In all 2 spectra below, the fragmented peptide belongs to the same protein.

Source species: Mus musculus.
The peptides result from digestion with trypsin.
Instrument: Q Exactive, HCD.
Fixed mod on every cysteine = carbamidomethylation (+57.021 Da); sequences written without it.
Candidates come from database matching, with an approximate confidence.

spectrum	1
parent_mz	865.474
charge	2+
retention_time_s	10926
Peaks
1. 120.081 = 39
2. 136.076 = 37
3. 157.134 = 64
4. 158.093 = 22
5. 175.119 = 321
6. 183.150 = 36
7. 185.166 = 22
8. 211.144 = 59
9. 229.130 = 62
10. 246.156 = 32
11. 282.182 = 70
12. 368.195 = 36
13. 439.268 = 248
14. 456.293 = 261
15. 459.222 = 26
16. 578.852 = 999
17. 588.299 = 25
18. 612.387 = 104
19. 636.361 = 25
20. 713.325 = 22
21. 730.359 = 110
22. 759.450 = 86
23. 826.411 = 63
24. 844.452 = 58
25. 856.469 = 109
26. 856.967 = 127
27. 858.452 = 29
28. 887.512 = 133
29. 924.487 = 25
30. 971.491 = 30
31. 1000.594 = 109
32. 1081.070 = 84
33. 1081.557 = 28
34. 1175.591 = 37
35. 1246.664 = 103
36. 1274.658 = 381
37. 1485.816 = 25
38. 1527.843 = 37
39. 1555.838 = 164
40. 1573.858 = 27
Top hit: (pyro)-QYALDRIQFGVPLAR (secure)
Annotated peaks:
ion	m/z
imm. F	120.081
imm. Y	136.076
y(1)-NH3	158.093
y(1)	175.119
PL-CO internal	183.150
PL internal	211.144
y(2)-NH3	229.130
y(2)	246.156
PLA internal	282.182
y(4)-NH3	439.268
y(4)	456.293
b(4)	459.222
y(10)²⁺	578.852
b(10)²⁺	588.299
y(6)	612.387
y(11)²⁺	636.361
b(6)-NH3	713.325
b(6)	730.359
y(7)	759.450
b(7)-NH3	826.411
p-H2O²⁺	856.469
p-NH3²⁺	856.967
y(8)	887.512
b(8)	971.491
y(9)	1000.594
b(10)	1175.591
a(11)	1246.664
b(11)	1274.658
a(14)	1527.843
b(14)	1555.838

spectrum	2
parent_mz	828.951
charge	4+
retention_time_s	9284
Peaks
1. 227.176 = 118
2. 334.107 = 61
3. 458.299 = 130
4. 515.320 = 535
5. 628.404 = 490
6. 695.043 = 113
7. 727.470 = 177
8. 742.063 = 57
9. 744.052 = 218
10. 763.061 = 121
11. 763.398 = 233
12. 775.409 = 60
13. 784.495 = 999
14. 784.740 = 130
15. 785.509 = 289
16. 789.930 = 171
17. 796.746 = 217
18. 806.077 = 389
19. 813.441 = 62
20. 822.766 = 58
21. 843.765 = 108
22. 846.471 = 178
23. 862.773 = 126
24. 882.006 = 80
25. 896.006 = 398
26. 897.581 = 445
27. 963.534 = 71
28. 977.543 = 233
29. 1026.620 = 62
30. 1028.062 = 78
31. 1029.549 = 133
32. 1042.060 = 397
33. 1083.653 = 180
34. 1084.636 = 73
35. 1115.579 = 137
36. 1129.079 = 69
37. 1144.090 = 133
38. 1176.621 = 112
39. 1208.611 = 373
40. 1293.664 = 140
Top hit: ILLANRNEVFHRDIVYEM(ox)GELGVLGPTIK (secure)
Annotated peaks:
ion	m/z
b(2)	227.176
EM(ox)G internal	334.107
y(4)	458.299
y(5)	515.320
y(6)	628.404
b(17)³⁺	695.043
y(7)	727.470
b(18)³⁺	744.052
b(19)³⁺	763.061
b(19)³⁺ M+1	763.398
y(8)	784.495
b(13)²⁺	789.930
b(20)³⁺	806.077
b(21)³⁺	843.765
b(14)²⁺	846.471
b(22)³⁺	862.773
b(15)²⁺	896.006
y(9)	897.581
b(16)²⁺	977.543
y(10)	1026.620
y(27)³⁺	1029.549
b(17)²⁺	1042.060
y(11)	1083.653
b(18)²⁺	1115.579
b(19)²⁺	1144.090
b(20)²⁺	1208.611
b(22)²⁺	1293.664

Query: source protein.
Glutaryl-CoA dehydrogenase, mitochondrial (Gcdh, Q60759).

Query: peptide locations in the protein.
ILLANRNEVFHRDIVYEMGELGVLGPTIK (83-111), QYALDRIQFGVPLAR (314-328).

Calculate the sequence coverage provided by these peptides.
They cover 10% of the protein, 44 of its 438 residues.